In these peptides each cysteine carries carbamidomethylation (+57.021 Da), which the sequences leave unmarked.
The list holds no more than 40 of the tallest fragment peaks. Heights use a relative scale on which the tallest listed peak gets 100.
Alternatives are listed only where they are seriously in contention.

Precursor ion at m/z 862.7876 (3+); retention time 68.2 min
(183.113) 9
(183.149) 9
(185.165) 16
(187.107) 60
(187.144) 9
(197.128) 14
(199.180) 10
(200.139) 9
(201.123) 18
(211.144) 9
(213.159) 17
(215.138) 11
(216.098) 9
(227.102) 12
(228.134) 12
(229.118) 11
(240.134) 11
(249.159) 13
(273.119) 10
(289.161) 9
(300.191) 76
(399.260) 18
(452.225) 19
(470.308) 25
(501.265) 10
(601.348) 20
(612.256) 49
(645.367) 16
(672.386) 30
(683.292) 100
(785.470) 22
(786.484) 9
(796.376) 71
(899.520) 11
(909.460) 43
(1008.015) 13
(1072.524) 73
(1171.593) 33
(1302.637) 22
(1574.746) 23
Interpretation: SVLVTGATGLIGSQMVYLLACYNR
P(correct): 99%
PTMs: only the fixed ones
Explained intensity: 71%
Cleavages seen: 14 of 23
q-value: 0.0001
Observed mass: 2585.341 Da
Annotation:
(183.113) 9 (internal-VT-H2O)
(183.149) 9 (?)
(185.165) 16 (internal-VL-CO)
(187.107) 60 (b2)
(187.144) 9 (?)
(197.128) 14 (?)
(199.180) 10 (?)
(200.139) 9 (?)
(201.123) 18 (internal-VT)
(211.144) 9 (?)
(213.159) 17 (internal-VL)
(215.138) 11 (?)
(216.098) 9 (internal-SQ)
(227.102) 12 (?)
(228.134) 12 (?)
(229.118) 11 (?)
(240.134) 11 (?)
(249.159) 13 (?)
(273.119) 10 (internal-GSQ)
(289.161) 9 (y2)
(300.191) 76 (b3)
(399.260) 18 (b4)
(452.225) 19 (y3)
(470.308) 25 (?)
(501.265) 10 (?)
(601.348) 20 (?)
(612.256) 49 (y4)
(645.367) 16 (?)
(672.386) 30 (?)
(683.292) 100 (y5)
(785.470) 22 (?)
(786.484) 9 (?)
(796.376) 71 (y6)
(899.520) 11 (b10)
(909.460) 43 (y7)
(1008.015) 13 (?)
(1072.524) 73 (y8)
(1171.593) 33 (y9)
(1302.637) 22 (y10)
(1574.746) 23 (y13)

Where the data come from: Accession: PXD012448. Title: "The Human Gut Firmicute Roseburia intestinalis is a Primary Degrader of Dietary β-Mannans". Material from Roseburia intestinalis L1-82 was analysed. The digest was prepared with trypsin. Instrument used: Q Exactive. Fragmentation used: HCD.